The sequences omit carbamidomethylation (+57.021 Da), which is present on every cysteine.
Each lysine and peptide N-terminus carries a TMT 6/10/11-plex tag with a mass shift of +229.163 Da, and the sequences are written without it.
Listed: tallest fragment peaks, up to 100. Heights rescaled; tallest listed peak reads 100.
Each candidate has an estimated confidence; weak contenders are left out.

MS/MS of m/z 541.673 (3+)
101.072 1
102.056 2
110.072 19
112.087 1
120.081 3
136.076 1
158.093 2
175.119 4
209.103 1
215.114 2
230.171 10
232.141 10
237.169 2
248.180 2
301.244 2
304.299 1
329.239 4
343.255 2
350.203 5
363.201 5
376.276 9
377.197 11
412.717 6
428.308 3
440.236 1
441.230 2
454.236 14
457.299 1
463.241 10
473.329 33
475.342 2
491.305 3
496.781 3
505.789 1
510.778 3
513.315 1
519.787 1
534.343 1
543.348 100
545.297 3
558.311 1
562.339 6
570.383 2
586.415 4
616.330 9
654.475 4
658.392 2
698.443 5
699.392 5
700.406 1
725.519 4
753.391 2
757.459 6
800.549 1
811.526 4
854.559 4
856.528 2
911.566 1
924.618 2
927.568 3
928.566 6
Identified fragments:
376.276 y_1
491.305 y_2
562.339 y_3
699.392 y_4
350.203 y_4²⁺
343.255 b_1
570.383 b_4
698.443 b_5
811.526 b_6
924.618 b_7
101.072 Imm-Q
110.072 Imm-H
230.171 whole tag
Candidate sequences: {"IVGAQLIHADK": "99%"}
Modifications: only the fixed ones; Chemical formula: C68[13C]8H129N17[15N]2O19; Calculated mass: 1621.9921 Da; Matched intensity: 20%; Bonds covered: 8 of 10; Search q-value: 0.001; Protein: Heterochromatin protein 1-binding protein 3 (Hp1bp3, Q6P747); Location: 19-29; Protein's organism: Rattus norvegicus; Precursor neutral mass: 1621.997 Da

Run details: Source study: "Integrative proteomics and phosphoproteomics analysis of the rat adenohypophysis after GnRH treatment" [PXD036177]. In terms of species, the sample is from Rattus norvegicus. Conditions of this sample: material: adenohypophysis; multiplexed conditions: negative control and GnRH (gonadorelin) treated. The protease here was trypsin. Note that the data were acquired on Q Exactive HF with HCD fragmentation.